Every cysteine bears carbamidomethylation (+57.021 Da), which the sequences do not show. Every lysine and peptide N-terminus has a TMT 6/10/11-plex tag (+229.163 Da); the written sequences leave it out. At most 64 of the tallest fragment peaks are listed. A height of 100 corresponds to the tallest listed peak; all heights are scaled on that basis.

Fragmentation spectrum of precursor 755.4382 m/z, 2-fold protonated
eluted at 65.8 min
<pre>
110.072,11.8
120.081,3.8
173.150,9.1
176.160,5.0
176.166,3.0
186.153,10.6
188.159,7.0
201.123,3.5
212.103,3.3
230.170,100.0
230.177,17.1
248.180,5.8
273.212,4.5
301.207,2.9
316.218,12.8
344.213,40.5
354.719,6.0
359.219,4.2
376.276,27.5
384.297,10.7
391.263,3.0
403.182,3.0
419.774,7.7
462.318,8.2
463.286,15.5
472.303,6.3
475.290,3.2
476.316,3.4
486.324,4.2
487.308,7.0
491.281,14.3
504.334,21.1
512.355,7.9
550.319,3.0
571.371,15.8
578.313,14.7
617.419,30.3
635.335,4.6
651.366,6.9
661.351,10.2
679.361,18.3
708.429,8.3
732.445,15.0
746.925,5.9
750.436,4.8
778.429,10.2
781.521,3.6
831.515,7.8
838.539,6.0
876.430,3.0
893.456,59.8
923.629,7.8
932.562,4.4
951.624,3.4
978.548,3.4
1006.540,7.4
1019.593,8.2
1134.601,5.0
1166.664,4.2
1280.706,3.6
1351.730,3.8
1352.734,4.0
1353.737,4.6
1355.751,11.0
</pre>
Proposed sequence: NFSTVDIQK
Certainty: near certain, 99%
PTMs: only the fixed ones | Matched intensity: 69% | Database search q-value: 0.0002 | Protein match: DNA mismatch repair protein Msh2 (MSH2, P43246) | Organism: Homo sapiens | Precursor neutral mass: 1508.862 Da
Labelled peaks: 230.170 (cleaved tag), 893.456 (b6), 344.213 (b1), 617.419 (y3), 376.276 (y1), 504.334 (y2), 679.361 (b4), 463.286 (a2), 732.445 (y4), 578.313 (b3), 491.281 (b2), 316.218 (a1), 661.351 (b4-H2O), 778.429 (b5), 1019.593 (y7), 831.515 (y5), 1006.540 (b7), 487.308 (y2-NH3), 651.366 (a4), 746.925 (precursor-NH3++), 1134.601 (b8), 750.436 (a5), 932.562 (y6), 1166.664 (y8), 486.324 (y2-H2O), 120.081 (imm. F), 201.123 (internal-TV), 978.548 (a7), 550.319 (a3), 876.430 (b6-NH3), 403.182 (internal-STVD)

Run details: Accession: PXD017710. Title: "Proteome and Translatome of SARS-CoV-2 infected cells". Derived from Homo sapiens. The sample: run type: fraction series; material: cells; fraction: 5. Proteins were proteolysed with trypsin. Fragmentation: HCD; instrument: Q Exactive HF.